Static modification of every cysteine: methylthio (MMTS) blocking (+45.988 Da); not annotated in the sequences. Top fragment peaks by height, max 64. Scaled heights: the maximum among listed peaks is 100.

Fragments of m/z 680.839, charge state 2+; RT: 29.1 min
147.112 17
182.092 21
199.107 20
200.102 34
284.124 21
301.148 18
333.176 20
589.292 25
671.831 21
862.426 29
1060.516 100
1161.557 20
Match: QATPTTTAAANGEK
Assignment confidence: highly likely
PTMs: none; Molecular formula: C55H93N17O23; Theoretical neutral mass: 1359.6630 Da; Share of listed intensity explained: 100%; Bonds covered: 6 of 13; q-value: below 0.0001; From protein: Translation initiation factor eIF2B subunit delta (GCD2, P12754); Position in protein: 19-32; Species: Saccharomyces cerevisiae; Measured neutral mass: 1359.663 Da
Peak identities: 147.11 y1 | 333.18 y3 | 589.29 y6 | 862.43 y9 | 1060.52 y11 | 1161.56 y12 | 200.10 b2 | 301.15 b3 | 182.09 b2-H2O | 284.12 b3-NH3 | 671.83 precursor-H2O++ | 199.11 int TP

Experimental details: Sample from Saccharomyces cerevisiae. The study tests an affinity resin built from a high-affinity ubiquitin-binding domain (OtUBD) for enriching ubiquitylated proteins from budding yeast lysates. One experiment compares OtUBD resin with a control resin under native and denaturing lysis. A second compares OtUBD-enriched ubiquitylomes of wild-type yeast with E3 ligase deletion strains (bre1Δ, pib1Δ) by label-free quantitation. Sample details: material: whole cell lysate, affinity pulldown eluate; medium: YPD; time: mid-exponential phase. The sample was digested using trypsin. Instrument for these spectra: Q Exactive.